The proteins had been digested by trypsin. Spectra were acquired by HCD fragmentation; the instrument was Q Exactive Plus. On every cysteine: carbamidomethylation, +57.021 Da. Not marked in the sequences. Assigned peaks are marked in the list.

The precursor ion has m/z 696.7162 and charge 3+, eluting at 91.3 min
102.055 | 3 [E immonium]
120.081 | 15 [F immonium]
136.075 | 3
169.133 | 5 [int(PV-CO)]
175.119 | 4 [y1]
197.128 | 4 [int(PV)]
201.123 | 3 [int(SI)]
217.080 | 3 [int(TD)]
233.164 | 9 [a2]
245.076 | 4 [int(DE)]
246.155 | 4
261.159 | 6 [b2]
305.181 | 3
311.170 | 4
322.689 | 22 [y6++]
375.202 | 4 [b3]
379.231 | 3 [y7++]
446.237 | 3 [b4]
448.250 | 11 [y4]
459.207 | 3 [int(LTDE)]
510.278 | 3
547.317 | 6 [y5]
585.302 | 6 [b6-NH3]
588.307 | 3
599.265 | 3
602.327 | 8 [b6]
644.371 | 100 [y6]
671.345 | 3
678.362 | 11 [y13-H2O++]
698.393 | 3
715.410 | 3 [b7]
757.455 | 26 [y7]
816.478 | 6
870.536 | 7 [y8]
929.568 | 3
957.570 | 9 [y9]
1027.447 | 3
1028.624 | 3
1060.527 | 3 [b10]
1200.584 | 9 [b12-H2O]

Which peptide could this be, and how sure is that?
FLNAGVLTDEASILPVATTR
Probability: 0.99

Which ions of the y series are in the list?
y1, y4, y5, y6, y7, y8 and y9.

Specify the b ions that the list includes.
b2, b3, b4, b6, b7 and b10.

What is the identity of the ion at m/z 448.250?
The identity of the m/z 448.250 peak is y4: the last 4 residues (ATTR), charge 1+.

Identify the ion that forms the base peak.
The ion y6 gives the peak at m/z 644.371; it corresponds to the last 6 residues (PVATTR), charge 1+.